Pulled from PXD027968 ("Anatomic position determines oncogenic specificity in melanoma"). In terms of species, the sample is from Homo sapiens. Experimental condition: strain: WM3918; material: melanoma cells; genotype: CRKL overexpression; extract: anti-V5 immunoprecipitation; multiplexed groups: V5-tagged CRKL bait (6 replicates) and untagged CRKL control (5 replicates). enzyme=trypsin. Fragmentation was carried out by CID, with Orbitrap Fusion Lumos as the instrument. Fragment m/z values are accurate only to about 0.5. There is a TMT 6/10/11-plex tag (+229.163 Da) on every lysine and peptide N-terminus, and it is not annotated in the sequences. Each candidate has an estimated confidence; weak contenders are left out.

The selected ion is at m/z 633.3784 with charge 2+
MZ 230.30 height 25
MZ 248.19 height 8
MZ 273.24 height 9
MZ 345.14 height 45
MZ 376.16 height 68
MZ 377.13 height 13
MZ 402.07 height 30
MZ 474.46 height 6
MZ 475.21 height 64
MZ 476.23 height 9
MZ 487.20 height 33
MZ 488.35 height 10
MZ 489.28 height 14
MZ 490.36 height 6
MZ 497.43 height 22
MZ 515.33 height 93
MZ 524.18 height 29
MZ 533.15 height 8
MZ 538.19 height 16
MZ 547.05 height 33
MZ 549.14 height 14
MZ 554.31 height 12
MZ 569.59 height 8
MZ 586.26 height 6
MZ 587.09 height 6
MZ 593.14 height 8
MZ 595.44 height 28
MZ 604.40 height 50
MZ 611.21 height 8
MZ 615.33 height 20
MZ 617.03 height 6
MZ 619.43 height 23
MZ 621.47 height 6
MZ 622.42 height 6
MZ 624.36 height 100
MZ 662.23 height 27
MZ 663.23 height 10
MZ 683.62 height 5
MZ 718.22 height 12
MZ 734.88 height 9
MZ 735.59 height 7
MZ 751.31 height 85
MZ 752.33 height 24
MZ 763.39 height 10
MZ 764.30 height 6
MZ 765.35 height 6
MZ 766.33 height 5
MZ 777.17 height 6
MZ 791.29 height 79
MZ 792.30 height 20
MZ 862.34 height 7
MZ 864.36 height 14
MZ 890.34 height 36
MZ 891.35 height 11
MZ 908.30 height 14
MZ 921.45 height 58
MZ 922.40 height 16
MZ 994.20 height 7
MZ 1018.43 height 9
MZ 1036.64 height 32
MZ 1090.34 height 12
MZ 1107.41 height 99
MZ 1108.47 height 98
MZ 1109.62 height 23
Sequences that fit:
1. DGIFEVK, 99%
Theoretical neutral mass: 1264.7433 Da | Precursor error: -0.8 ppm | Peptide ends: one end was not made by the enzyme
Ion assignments:
MZ 230.30 height 25 label ?
MZ 248.19 height 8 label ?
MZ 273.24 height 9 label ?
MZ 345.14 height 45 label b1
MZ 376.16 height 68 label y1
MZ 377.13 height 13 label y1 13C
MZ 402.07 height 30 label b2
MZ 474.46 height 6 label ?
MZ 475.21 height 64 label y2
MZ 476.23 height 9 label y2 13C
MZ 487.20 height 33 label a3
MZ 488.35 height 10 label ?
MZ 489.28 height 14 label ?
MZ 490.36 height 6 label ?
MZ 497.43 height 22 label ?
MZ 515.33 height 93 label b3
MZ 524.18 height 29 label ?
MZ 533.15 height 8 label ?
MZ 538.19 height 16 label ?
MZ 547.05 height 33 label ?
MZ 549.14 height 14 label ?
MZ 554.31 height 12 label ?
MZ 569.59 height 8 label ?
MZ 586.26 height 6 label y3-18
MZ 587.09 height 6 label ?
MZ 593.14 height 8 label ?
MZ 595.44 height 28 label ?
MZ 604.40 height 50 label y3
MZ 611.21 height 8 label ?
MZ 615.33 height 20 label ?
MZ 617.03 height 6 label ?
MZ 619.43 height 23 label ?
MZ 621.47 height 6 label ?
MZ 622.42 height 6 label ?
MZ 624.36 height 100 label p-18^2+
MZ 662.23 height 27 label b4
MZ 663.23 height 10 label b4 13C
MZ 683.62 height 5 label ?
MZ 718.22 height 12 label ?
MZ 734.88 height 9 label ?
MZ 735.59 height 7 label ?
MZ 751.31 height 85 label y4
MZ 752.33 height 24 label y4 13C
MZ 763.39 height 10 label ?
MZ 764.30 height 6 label ?
MZ 765.35 height 6 label ?
MZ 766.33 height 5 label ?
MZ 777.17 height 6 label ?
MZ 791.29 height 79 label b5
MZ 792.30 height 20 label b5 13C
MZ 862.34 height 7 label a6
MZ 864.36 height 14 label y5
MZ 890.34 height 36 label b6
MZ 891.35 height 11 label b6 13C
MZ 908.30 height 14 label ?
MZ 921.45 height 58 label y6
MZ 922.40 height 16 label y6 13C
MZ 994.20 height 7 label ?
MZ 1018.43 height 9 label ?
MZ 1036.64 height 32 label ?
MZ 1090.34 height 12 label ?
MZ 1107.41 height 99 label ?
MZ 1108.47 height 98 label ?
MZ 1109.62 height 23 label ?